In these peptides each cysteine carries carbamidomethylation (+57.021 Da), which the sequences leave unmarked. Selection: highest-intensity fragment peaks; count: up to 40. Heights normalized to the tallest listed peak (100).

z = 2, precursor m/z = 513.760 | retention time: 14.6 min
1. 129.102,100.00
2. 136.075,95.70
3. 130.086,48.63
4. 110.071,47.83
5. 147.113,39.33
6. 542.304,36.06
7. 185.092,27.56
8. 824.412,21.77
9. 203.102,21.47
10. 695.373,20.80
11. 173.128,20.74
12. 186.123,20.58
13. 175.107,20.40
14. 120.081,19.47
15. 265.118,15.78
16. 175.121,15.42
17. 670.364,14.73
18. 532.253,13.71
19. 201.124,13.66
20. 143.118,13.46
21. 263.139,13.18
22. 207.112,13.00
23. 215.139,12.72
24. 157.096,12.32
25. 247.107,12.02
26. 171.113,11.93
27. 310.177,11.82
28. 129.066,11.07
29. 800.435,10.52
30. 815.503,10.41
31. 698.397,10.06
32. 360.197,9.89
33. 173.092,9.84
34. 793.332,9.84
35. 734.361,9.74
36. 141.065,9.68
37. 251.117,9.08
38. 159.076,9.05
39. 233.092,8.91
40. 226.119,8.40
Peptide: TTESGLQYK
How sure: 0.95
Modified residues: none | Elemental formula: C44H71N11O17 | Monoisotopic mass: 1025.5029 Da | Matched intensity: 48% | Bonds covered: 4 of 8 | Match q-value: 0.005 | Stretches of unproven order: S4-Q7
Peaks accounted for:
1. 129.102,100.00 <y1-H2O+>
2. 136.075,95.70 <Y immonium>
3. 130.086,48.63 <y1-NH3+>
4. 110.071,47.83 <unassigned>
5. 147.113,39.33 <y1+>
6. 542.304,36.06 <unassigned>
7. 185.092,27.56 <b2-H2O+>
8. 824.412,21.77 <y7+>
9. 203.102,21.47 <b2+>
10. 695.373,20.80 <y6+>
11. 173.128,20.74 <unassigned>
12. 186.123,20.58 <unassigned>
13. 175.107,20.40 <a2+>
14. 120.081,19.47 <unassigned>
15. 265.118,15.78 <unassigned>
16. 175.121,15.42 <unassigned>
17. 670.364,14.73 <unassigned>
18. 532.253,13.71 <unassigned>
19. 201.124,13.66 <unassigned>
20. 143.118,13.46 <unassigned>
21. 263.139,13.18 <unassigned>
22. 207.112,13.00 <unassigned>
23. 215.139,12.72 <unassigned>
24. 157.096,12.32 <unassigned>
25. 247.107,12.02 <unassigned>
26. 171.113,11.93 <unassigned>
27. 310.177,11.82 <y2+>
28. 129.066,11.07 <unassigned>
29. 800.435,10.52 <unassigned>
30. 815.503,10.41 <unassigned>
31. 698.397,10.06 <unassigned>
32. 360.197,9.89 <unassigned>
33. 173.092,9.84 <unassigned>
34. 793.332,9.84 <unassigned>
35. 734.361,9.74 <unassigned>
36. 141.065,9.68 <unassigned>
37. 251.117,9.08 <unassigned>
38. 159.076,9.05 <unassigned>
39. 233.092,8.91 <unassigned>
40. 226.119,8.40 <unassigned>

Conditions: Recorded for this sample: organism: human gut metagenome; material: feces (ex vivo cultured gut microbiota). Proteolysis was carried out with trypsin. Instrument and fragmentation method: Orbitrap Exploris 480, HCD.